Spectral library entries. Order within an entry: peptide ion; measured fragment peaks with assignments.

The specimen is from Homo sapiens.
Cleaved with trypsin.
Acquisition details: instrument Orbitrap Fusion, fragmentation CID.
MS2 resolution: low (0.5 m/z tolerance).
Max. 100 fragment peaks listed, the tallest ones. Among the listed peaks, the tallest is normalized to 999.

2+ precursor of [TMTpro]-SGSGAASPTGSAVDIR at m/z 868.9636
271.15	20	?
288.22	461	y2
289.24	41	?
392.25	50	b1
403.22	22	y3
449.28	20	b2
508.33	18	?
536.28	35	b3
573.45	19	?
593.38	44	b4
600.42	15	?
607.62	16	?
628.33	19	?
636.50	34	?
660.54	25	y6
664.38	141	b5
665.29	15	b5 iso1
686.44	15	?
700.53	13	?
707.48	19	?
717.38	36	?
734.41	22	?
735.41	201	b6
736.45	25	b6 iso1
786.33	18	?
794.48	22	a7
804.43	51	b7-H2O
805.37	14	b7-H2O iso1
818.34	22	?
822.47	288	b7
823.45	47	b7 iso1
828.28	23	?
829.43	26	?
830.60	17	?
836.84	21	?
838.20	18	?
839.21	14	?
844.84	29	?
846.98	50	?
847.88	17	?
850.79	64	?
851.46	57	?
852.35	16	?
854.02	71	?
854.70	13	?
857.62	20	?
859.32	16	?
860.18	228	p-H2O^2+
915.52	206	y9
916.49	48	y9 iso1
973.47	17	?
984.68	18	?
1002.56	141	y10
1003.60	45	y10 iso1
1020.63	43	b9
1058.53	15	?
1073.60	108	y11
1074.60	35	y11 iso1
1077.56	14	b10
1144.63	33	y12
1146.53	13	?
1164.59	35	b11
1201.64	72	y13
1202.63	27	y13 iso1
1214.89	13	?
1217.72	14	?
1235.63	41	b12
1288.67	39	y14
1289.65	13	y14 iso1
1290.64	13	?
1292.58	13	?
1293.69	25	?
1294.64	22	?
1295.59	30	?
1334.67	63	b13
1335.77	25	b13 iso1
1345.71	88	y15
1346.71	42	y15 iso1
1413.71	15	?
1431.75	40	b14-H2O
1432.73	50	?
1433.76	21	?
1448.88	52	?
1449.76	999	b14
1450.72	389	b14 iso1
1451.62	28	?
1507.78	42	?
1508.72	19	?
1561.83	14	?
1562.81	65	b15
1563.76	35	b15 iso1
1564.82	17	?
1576.80	26	?
1577.75	103	?
1578.79	110	?
1579.81	140	?
1580.80	188	?
1581.81	240	?
1582.81	233	?
1583.79	79	?
Chance of being right: 99%

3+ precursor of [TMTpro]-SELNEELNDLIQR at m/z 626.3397
285.96	63	?
303.16	277	y2
374.81	78	?
398.02	35	?
414.04	77	?
414.99	41	?
416.22	332	y3
417.25	93	y3 iso1
427.79	34	?
432.03	55	?
436.36	71	?
439.18	175	?
439.86	43	?
444.36	43	?
451.30	173	?
452.33	101	?
453.32	43	?
472.22	39	?
489.00	80	?
495.39	155	?
503.61	361	b6^2+
504.23	174	?
517.44	55	?
521.38	80	b2
529.33	143	y4
530.41	39	y4 iso1
534.15	43	?
548.41	32	?
551.54	172	b7-H2O^2+
552.27	55	?
556.54	45	?
557.30	42	?
558.39	54	?
559.57	43	?
560.44	612	b7^2+
561.32	40	?
564.47	69	?
565.46	120	y9^2+
566.33	49	?
568.53	39	?
573.23	39	?
581.48	50	?
582.44	42	?
585.54	49	?
586.53	43	?
590.93	73	?
593.26	91	?
594.40	43	?
595.47	39	?
596.55	40	?
604.61	52	?
608.21	564	b8-H2O^2+
609.15	276	?
610.11	45	?
612.12	48	?
613.56	62	?
614.86	261	?
615.73	64	?
617.17	290	?
617.98	127	?
620.43	44	?
634.38	105	b3
644.43	151	y5
665.95	81	b9-H2O^2+
666.91	56	?
675.00	470	b9^2+
678.46	47	?
686.29	32	?
687.38	57	?
694.33	48	?
695.47	57	?
717.63	48	?
722.18	68	?
723.04	72	?
731.34	541	b10^2+
732.02	259	?
741.41	63	?
742.41	35	?
748.45	119	b4
749.45	48	b4 iso1
758.45	358	y6
759.42	161	y6 iso1
770.04	34	?
779.52	166	?
788.07	999	b11^2+
788.83	110	?
799.42	45	?
800.50	95	?
801.46	40	?
843.09	50	?
852.20	42	?
854.51	35	?
871.51	152	y7
872.50	77	y7 iso1
877.55	76	b5
989.45	33	?
1000.54	54	y8
1001.61	37	y8 iso1
1006.54	187	b6
1007.50	49	b6 iso1
Chance of being right: 99%